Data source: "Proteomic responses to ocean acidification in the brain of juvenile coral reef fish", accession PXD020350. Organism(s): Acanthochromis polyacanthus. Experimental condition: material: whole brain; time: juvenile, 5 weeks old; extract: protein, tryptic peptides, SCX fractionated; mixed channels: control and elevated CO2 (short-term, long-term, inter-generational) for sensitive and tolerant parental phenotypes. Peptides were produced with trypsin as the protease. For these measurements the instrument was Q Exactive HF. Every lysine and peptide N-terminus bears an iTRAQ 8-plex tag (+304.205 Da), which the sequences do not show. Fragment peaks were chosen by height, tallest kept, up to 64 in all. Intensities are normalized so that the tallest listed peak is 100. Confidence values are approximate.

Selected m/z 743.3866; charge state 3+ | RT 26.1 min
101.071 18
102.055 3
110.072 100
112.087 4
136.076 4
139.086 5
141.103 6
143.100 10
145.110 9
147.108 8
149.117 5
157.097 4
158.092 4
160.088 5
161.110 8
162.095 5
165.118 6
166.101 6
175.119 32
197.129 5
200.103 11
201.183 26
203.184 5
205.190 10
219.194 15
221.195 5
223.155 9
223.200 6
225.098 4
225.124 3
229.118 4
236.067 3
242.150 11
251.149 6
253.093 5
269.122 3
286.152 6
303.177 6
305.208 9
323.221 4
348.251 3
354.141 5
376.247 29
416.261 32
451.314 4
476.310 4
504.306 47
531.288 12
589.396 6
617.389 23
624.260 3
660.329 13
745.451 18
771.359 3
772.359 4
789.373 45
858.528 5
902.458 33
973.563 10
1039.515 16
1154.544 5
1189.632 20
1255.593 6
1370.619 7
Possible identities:
- AQIQLDTDHIEEDIQR (prob. 99%)
Modifications: only the fixed ones | Molecular formula: C87[13C]7H154N27[15N]O34 | Monoisotopic mass: 2227.1387 Da | Error: -0.3 ppm | Bonds covered: 15 of 15 | Protein match: Neurofilament medium chain a (A0A3Q1HS12) | Species: Acanthochromis polyacanthus | Order not shown by the fragments: none
Peak annotations:
- 101.071: imm(Q)
- 102.055: imm(E)
- 110.072: imm(H)
- 112.087: imm(R-NH3)
- 158.092: y1-NH3
- 175.119: y1
- 223.155: HI-CO internal
- 225.098: DH-CO internal
- 229.118: LD internal
- 242.150: QI internal
- 251.149: HI internal
- 253.093: DH internal
- 286.152: y2-NH3
- 303.177: y2
- 348.251: a1
- 354.141: TDH internal
- 376.247: b1
- 416.261: y3
- 476.310: a2
- 504.306: b2
- 531.288: y4
- 589.396: a3
- 617.389: b3
- 660.329: y5
- 745.451: b4
- 771.359: y6-H2O
- 789.373: y6
- 858.528: b5
- 902.458: y7
- 973.563: b6
- 1039.515: y8
- 1154.544: y9
- 1189.632: b8
- 1255.593: y10
- 1370.619: y11